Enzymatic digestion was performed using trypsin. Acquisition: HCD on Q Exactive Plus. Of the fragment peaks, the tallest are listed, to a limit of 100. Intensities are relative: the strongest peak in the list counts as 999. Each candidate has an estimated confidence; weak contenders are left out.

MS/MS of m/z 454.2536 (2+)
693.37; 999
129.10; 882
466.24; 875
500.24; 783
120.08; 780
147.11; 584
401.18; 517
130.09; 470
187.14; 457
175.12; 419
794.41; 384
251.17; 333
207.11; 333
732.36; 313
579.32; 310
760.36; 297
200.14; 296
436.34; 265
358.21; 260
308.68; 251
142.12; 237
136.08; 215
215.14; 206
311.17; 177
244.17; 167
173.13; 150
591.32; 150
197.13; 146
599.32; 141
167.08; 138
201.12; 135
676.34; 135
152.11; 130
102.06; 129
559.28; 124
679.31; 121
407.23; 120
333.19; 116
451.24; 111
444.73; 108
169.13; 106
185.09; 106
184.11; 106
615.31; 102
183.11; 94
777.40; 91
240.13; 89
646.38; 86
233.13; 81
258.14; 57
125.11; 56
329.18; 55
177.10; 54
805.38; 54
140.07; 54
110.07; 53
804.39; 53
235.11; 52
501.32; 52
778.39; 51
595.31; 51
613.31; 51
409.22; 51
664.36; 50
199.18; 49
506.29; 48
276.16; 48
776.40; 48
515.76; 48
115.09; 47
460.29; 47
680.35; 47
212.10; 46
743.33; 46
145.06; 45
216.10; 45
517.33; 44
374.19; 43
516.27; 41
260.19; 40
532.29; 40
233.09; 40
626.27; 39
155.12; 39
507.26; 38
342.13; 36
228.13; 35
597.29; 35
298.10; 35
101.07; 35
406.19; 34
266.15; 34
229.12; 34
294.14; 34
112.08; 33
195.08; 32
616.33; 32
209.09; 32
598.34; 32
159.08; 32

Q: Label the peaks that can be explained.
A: 120.08 (F immonium) | 175.12 (y1) | 187.14 (a2) | 197.13 (b2-18) | 215.14 (b2) | 240.13 (int IGS-18) | 258.14 (int IGS) | 311.17 (b3-18) | 329.18 (b3) | 409.22 (y3) | 466.24 (y4) | 579.32 (y5) | 676.34 (y6-17) | 693.37 (y6) | 776.40 (y7-18) | 794.41 (y7)

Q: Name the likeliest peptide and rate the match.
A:
1) LTNIGSFR: almost certain

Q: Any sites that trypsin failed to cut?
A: Count: 0.

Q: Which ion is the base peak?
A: Ion: y6. m/z: 693.37. Corresponds to the last 6 residues (NIGSFR), charge 1+.

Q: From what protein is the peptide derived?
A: Mechanosensing system component YbdG (VC_0265, Q9KV91), residues 322 to 329.

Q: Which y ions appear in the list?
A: y1, y3, y4, y5, y6 and y7.